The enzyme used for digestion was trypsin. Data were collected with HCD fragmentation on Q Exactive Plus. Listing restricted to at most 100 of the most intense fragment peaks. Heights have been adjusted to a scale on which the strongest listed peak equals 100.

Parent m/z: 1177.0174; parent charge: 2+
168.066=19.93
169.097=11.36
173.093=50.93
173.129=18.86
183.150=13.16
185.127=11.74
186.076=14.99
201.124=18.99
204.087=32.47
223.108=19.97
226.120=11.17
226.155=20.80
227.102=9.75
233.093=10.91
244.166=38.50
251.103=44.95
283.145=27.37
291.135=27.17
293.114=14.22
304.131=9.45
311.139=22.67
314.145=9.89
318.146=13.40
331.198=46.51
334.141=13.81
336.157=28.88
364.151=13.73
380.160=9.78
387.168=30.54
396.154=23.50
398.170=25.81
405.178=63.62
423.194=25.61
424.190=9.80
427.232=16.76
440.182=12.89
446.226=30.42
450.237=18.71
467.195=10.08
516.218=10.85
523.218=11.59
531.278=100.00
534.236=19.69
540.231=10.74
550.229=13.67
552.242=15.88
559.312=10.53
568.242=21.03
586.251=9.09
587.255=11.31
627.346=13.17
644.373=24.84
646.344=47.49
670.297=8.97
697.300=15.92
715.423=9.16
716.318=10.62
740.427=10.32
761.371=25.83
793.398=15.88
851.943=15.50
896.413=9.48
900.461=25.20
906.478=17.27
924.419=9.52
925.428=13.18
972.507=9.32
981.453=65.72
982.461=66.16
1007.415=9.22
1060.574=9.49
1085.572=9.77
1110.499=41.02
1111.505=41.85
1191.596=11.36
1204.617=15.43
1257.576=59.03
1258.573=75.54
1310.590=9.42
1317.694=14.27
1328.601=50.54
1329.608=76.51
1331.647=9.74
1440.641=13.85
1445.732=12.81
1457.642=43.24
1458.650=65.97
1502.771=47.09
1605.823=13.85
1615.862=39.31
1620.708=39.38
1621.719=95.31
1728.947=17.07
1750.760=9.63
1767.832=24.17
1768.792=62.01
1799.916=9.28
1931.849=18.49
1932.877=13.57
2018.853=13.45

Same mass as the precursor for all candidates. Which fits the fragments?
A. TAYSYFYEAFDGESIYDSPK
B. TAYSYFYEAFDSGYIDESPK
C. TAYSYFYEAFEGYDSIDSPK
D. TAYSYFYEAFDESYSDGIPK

C
For the b and y ions, the match counts are 12 for A, 11 for B, 17 for C and 10 for D.

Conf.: 99%
Matched peaks: y2 244.166, y3 331.198, y4 446.226, y5 559.312, y6 646.344, y7 761.371, y8 924.419, y9 981.453, y10 1110.499, y11 1257.576, y12 1328.601, y13 1457.642, y14 1620.708, b2 173.093, b3 336.157, b4 423.194, b5 586.251, y2-H2O 226.155, y12-H2O 1310.590, y13-NH3 1440.641, y15-NH3 1750.760, b3-H2O 318.146, b4-H2O 405.178, b5-H2O 568.242, b8-H2O 1007.415, int(FEG) 334.141, int(YEA) 364.151, int(SYF-H2O) 380.160, int(SYF) 398.170, int(FYE) 440.182, y9 iso1 982.461, y10 iso1 1111.505, y11 iso1 1258.573, y12 iso1 1329.608, y13 iso1 1458.650